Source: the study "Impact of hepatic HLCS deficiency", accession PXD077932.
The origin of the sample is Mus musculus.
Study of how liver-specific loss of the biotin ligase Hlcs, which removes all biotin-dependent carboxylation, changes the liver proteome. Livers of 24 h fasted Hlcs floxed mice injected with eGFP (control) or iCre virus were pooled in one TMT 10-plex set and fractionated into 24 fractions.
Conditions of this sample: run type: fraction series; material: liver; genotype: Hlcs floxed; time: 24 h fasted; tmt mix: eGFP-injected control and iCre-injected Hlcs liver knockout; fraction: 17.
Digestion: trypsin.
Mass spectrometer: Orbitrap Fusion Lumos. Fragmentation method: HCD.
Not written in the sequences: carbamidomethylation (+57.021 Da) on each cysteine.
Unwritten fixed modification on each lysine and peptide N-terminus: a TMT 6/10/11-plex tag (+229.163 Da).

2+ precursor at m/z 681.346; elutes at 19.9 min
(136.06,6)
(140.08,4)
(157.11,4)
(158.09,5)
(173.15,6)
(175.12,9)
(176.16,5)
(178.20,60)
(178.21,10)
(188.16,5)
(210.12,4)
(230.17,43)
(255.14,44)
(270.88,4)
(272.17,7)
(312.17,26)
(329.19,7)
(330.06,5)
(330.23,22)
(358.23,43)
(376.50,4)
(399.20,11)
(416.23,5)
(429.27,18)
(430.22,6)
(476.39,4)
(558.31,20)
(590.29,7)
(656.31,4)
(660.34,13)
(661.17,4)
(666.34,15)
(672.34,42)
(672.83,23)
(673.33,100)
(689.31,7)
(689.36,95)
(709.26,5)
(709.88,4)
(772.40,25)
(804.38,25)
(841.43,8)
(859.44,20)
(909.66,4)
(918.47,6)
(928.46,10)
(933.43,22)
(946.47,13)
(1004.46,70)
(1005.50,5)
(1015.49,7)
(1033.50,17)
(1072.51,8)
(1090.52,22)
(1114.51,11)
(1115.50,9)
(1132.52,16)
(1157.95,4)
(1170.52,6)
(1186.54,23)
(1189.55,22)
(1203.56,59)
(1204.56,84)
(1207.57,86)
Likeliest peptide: QAEDVSSSGPR
Confidence: very strong
Elemental formula: C52[13C]4H93N16[15N]O22
Explained intensity: 62%
Bond coverage: 10 of 10
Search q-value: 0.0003
From protein: FK506-binding protein 15 (Fkbp15, Q6P9Q6)
What each peak is: [(175.12, "y1 +R"), (272.17, "y2 +P"), (329.19, "y3 +G"), (416.23, "y4 +S"), (590.29, "y6 +SS"), (689.36, "y7 +V"), (804.38, "y8 +D"), (933.43, "y9 +E"), (1004.46, "y10 +A"), (358.23, "b1 +Q"), (429.27, "b2 +A"), (558.31, "b3 +E"), (673.33, "b4 +D"), (772.40, "b5 +V"), (859.44, "b6 +S"), (946.47, "b7 +S"), (1033.50, "b8 +S"), (1090.52, "b9 +G"), (157.11, "y1-H2O"), (158.09, "y1-NH3"), (255.14, "y2-NH3"), (312.17, "y3-NH3"), (399.20, "y4-NH3"), (656.31, "b4-NH3"), (841.43, "b6-H2O"), (928.46, "b7-H2O"), (1015.49, "b8-H2O"), (1072.51, "b9-H2O"), (330.23, "a1"), (918.47, "a7"), (1005.50, "a8"), (672.34, "prec-H2O++"), (672.83, "prec-NH3++"), (230.17, "cleaved tag")]